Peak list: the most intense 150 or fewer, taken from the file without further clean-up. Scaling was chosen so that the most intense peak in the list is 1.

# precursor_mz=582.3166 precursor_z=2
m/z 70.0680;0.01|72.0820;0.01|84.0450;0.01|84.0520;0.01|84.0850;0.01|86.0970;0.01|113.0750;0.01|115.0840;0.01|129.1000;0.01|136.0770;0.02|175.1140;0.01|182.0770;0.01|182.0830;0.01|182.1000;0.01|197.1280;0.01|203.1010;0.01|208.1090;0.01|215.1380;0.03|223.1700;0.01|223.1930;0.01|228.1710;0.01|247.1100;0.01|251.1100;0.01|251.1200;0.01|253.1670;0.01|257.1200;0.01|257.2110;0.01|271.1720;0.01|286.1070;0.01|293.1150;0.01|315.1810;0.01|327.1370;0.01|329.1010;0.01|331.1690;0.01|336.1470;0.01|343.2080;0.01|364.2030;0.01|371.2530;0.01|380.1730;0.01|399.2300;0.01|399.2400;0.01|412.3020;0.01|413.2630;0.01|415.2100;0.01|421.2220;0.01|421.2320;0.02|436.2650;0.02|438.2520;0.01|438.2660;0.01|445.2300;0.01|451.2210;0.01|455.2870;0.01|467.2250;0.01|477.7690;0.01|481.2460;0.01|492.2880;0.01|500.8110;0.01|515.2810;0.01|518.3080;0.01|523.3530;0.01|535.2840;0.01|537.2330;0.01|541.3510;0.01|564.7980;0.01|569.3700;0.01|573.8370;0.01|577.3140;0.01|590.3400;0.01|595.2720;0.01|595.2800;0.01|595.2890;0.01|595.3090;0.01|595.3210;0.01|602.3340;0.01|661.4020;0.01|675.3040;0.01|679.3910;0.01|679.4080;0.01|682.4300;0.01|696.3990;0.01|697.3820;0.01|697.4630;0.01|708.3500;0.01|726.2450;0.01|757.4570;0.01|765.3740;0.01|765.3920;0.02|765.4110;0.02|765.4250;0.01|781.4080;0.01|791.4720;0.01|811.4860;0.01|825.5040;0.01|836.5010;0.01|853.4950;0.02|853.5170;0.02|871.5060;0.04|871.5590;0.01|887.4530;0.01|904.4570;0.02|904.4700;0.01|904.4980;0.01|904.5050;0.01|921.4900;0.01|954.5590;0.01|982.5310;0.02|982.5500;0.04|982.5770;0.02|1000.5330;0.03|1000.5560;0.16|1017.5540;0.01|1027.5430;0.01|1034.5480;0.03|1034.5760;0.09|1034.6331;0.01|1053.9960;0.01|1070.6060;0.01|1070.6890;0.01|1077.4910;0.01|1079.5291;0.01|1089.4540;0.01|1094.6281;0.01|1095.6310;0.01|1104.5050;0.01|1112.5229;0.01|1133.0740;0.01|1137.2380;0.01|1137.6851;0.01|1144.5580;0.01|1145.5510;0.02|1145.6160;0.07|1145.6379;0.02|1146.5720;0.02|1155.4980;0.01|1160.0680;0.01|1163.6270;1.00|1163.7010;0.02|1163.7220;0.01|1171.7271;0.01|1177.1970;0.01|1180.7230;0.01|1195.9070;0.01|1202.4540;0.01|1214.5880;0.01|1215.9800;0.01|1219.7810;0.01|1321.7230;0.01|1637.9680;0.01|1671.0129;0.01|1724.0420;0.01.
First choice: ELRGLQREY
Probability: 90%
Modifications: none
Bonds covered: 7 of 8
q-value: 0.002
Protein match: Musculin (MSC, O60682)
Position in protein: 13-21
Taxon: Homo sapiens
Precursor neutral mass: 1162.619 Da
Ion assignments: 182.08 [y(1) +Y] | 467.23 [y(3) +RE] | 595.28 [y(4) +Q] | 765.39 [y(6) +GL] | 921.49 [y(7) +R] | 1034.58 [y(8) +L] | 399.24 [b(3) +ELR] | 853.50 [b(7)] | 982.55 [b(8) +E] | 293.12 [y(2)-H2O] | 904.46 [y(7)-NH3] | 1017.55 [y(8)-NH3] | 438.25 [b(4)-H2O] | 679.39 [b(6)-H2O] | 215.14 [a(2)] | 825.50 [a(7)] | 84.05 [imm. E-H2O] | 86.10 [imm. L/I] | 136.08 [imm. Y]

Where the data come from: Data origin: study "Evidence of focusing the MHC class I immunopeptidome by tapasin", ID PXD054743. The sample was obtained from Homo sapiens. The study asks whether the peptide-editing chaperone tapasin focuses the MHC class I peptide repertoire toward high-affinity ligands. MHC class I peptides were eluted from 721.220 cells engineered to express tapasin and one of three closely related allomorphs: HLA-B*44:02 (tapasin dependent), HLA-B*44:05 (tapasin independent) or HLA-B*44:05 W147A (tapasin dependent). The peptides of each line were fractionated into pools and analysed by mass spectrometry. Conditions of this sample: strain: LCL 721.220; material: B-lymphoblast cell line; genotype: HLA-B*44:02 with tapasin; extract: MHC class I immunoaffinity purified peptides, acid eluted; fraction: 5. These peptides were analyzed without prior protease digestion. Recorded on TripleTOF 5600.